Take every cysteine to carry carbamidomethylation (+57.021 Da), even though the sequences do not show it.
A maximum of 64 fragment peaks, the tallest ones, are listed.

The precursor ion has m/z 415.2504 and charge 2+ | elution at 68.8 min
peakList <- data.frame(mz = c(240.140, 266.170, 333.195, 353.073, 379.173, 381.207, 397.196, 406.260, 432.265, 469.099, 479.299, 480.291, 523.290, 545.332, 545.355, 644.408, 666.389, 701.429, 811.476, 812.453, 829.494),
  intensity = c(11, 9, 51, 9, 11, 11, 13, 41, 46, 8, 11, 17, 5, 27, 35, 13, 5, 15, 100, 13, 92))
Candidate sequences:
#1 QGVLVWK, almost certain
Formula: C40H64N10O9
Precursor mass error: +0.6 ppm
Intensity explained: 54%
Cleavages seen: 5 of 6
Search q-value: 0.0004
Neutral mass: 828.486 Da
Annotation: 333.195 (y2), 381.207 (b4-NH3), 432.265 (y3), 479.299 (b5-H2O), 480.291 (b5-NH3), 545.355 (y4), 644.408 (y5), 701.429 (y6), 829.494 (p)

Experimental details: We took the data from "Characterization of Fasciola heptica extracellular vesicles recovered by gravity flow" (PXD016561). Taxon: Fasciola hepatica. Digestion protease: trypsin.